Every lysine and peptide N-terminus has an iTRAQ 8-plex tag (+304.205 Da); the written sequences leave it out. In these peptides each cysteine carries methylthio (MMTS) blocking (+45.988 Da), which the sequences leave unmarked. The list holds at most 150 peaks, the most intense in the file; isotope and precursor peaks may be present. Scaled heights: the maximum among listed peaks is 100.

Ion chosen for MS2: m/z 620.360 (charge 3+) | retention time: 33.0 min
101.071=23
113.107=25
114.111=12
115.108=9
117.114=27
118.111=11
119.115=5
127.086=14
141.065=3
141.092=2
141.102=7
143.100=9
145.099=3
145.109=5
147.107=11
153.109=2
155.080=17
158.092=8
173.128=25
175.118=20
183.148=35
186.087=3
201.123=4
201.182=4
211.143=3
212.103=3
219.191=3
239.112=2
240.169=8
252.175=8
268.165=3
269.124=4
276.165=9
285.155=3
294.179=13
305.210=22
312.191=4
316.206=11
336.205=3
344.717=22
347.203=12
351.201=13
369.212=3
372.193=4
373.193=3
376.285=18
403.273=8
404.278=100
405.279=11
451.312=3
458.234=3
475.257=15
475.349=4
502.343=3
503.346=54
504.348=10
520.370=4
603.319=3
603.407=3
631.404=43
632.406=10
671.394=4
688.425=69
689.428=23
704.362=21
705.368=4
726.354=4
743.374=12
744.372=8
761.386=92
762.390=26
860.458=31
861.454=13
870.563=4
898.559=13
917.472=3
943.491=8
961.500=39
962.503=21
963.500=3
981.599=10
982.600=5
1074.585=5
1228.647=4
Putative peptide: VVQGPITVGTQQATR
Probability: 99%
Mods: only the fixed ones; Calculated mass: 1858.0579 Da; Intensity explained: 87%; Cleavages seen: 14 of 14; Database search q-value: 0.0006; Observed mass: 1858.058 Da
Peak assignments:
* 101.071 = imm. Q
* 113.107 = reporter ion
* 114.111 = reporter ion
* 115.108 = reporter ion
* 117.114 = reporter ion
* 118.111 = reporter ion
* 119.115 = reporter ion
* 127.086 = internal GP-CO
* 155.080 = internal GP
* 158.092 = y1-NH3
* 173.128 = internal TV-CO
* 175.118 = y1
* 183.148 = internal PI-CO
* 186.087 = internal QG
* 201.123 = internal TV
* 211.143 = internal PI
* 268.165 = internal GPI
* 276.165 = y2
* 285.155 = internal VQG
* 294.179 = internal PIT-H2O
* 305.210 = whole tag
* 312.191 = internal PIT
* 347.203 = y3
* 369.212 = internal GPIT
* 372.193 = y7-H2O++
* 376.285 = a1
* 404.278 = b1
* 405.279 = b1 iso1
* 458.234 = y4-NH3
* 475.257 = y4
* 475.349 = a2
* 503.346 = b2
* 504.348 = b2 iso1
* 603.319 = y5
* 603.407 = a3
* 631.404 = b3
* 632.406 = b3 iso1
* 671.394 = b4-NH3
* 688.425 = b4
* 689.428 = b4 iso1
* 704.362 = y6
* 705.368 = y6 iso1
* 743.374 = y7-H2O
* 744.372 = y7-H2O iso1
* 761.386 = y7
* 762.390 = y7 iso1
* 860.458 = y8
* 861.454 = y8 iso1
* 870.563 = a6
* 898.559 = b6
* 943.491 = y9-H2O
* 961.500 = y9
* 962.503 = y9 iso1
* 963.500 = y9 iso2
* 981.599 = b7-H2O
* 982.600 = b7-H2O iso1
* 1074.585 = y10
* 1228.647 = y12

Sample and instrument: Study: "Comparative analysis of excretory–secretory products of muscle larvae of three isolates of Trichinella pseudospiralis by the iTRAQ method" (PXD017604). Organism(s): Trichinella pseudospiralis. Conditions of this sample: material: excretory-secretory products of muscle larvae; time: muscle larva stage; isolates mixed: USA, Australia, Russia (2 channels each). enzyme=trypsin. The measurements were made on Q Exactive.